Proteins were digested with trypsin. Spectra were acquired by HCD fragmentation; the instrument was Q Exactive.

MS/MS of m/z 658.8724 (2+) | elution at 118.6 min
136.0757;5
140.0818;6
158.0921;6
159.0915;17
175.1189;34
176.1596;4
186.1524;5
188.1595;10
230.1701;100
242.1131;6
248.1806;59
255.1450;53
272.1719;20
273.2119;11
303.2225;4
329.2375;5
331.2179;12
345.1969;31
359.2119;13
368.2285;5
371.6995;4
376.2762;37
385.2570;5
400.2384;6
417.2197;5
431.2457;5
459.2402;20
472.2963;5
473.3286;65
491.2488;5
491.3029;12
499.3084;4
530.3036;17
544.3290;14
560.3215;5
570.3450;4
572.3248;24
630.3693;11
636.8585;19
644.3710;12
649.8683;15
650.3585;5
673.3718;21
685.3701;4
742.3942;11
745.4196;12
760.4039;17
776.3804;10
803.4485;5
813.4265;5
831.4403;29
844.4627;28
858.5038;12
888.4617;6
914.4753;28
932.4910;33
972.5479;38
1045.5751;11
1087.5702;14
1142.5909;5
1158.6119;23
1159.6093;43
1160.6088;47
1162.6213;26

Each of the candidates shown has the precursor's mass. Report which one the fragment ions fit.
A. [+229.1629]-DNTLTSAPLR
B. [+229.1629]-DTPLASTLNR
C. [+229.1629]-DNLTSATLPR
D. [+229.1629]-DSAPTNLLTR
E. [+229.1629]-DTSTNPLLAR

Best fit: C
Match counts for b and y ions: 9 for A, 3 for B, 15 for C, 4 for D and 3 for E.

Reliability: firm
Ion assignments: 158.09 y_1-NH3, 175.12 y_1, 230.17 whole tag, 255.15 y_2-NH3, 272.17 y_2, 345.20 b_1, 368.23 y_3-NH3, 385.26 y_3, 431.25 a_2, 459.24 b_2, 544.33 a_3, 572.32 b_3, 644.37 y_6, 649.87 p-H2O^2, 650.36 p-NH3^2, 673.37 b_4, 742.39 b_5-H2O, 745.42 y_7, 760.40 b_5, 803.45 a_6, 813.43 b_6-H2O, 831.44 b_6, 858.50 y_8, 914.48 b_7-H2O, 932.49 b_7, 972.55 y_9, 1045.58 b_8